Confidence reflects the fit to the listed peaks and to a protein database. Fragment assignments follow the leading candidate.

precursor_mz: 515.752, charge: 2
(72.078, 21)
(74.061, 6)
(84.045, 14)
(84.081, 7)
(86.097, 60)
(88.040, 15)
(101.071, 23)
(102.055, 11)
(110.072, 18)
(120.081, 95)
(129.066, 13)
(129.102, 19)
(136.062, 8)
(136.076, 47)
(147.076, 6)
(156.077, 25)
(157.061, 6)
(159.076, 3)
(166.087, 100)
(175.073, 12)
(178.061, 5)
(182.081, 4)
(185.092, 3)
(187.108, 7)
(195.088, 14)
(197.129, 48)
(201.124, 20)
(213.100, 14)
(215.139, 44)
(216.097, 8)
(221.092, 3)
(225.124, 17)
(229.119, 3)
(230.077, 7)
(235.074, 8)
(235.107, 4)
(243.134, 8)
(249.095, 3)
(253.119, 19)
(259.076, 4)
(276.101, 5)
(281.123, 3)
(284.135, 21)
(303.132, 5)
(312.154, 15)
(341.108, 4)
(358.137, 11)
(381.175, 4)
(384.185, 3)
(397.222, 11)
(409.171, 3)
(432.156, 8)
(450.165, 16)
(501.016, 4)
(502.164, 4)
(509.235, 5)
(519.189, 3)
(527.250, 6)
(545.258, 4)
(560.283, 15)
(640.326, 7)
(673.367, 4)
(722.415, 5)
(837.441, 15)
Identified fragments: 156.077 is y1; 213.100 is y2; 284.135 is y3; 397.222 is y4; 560.283 is y5; 673.367 is y6; 230.077 is b2; 358.137 is b3; 195.088 is y2-H2O; 341.108 is b3-NH3; 88.040 is a1; 84.045 is imm Q-NH3; 86.097 is imm L/I; 101.071 is imm Q; 110.072 is imm H; 136.076 is imm Y
Top candidate: DNQIYIAGH
Chance of being right: 0.99
Calculated mass: 1029.4880 Da
Matched intensity: 32%
Cleavages seen: 7 of 8
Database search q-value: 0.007
Protein: Heterogeneous nuclear ribonucleoprotein L (HNRNPL, P14866)
Residues: 159-167
Organism: Homo sapiens
Observed mass: 1029.489 Da
Order not fixed by the main ion series: D1-N2

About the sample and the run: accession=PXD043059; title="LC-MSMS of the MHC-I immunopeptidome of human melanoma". The sample under study is from Homo sapiens. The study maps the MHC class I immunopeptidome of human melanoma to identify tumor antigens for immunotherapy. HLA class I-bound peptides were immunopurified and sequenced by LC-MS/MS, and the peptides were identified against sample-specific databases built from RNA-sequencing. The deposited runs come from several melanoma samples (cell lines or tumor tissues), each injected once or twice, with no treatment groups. Recorded for this sample: extract: MHC class I immunoprecipitated peptides. The samples were not digested with a protease. Note that the instrument was orbitrap.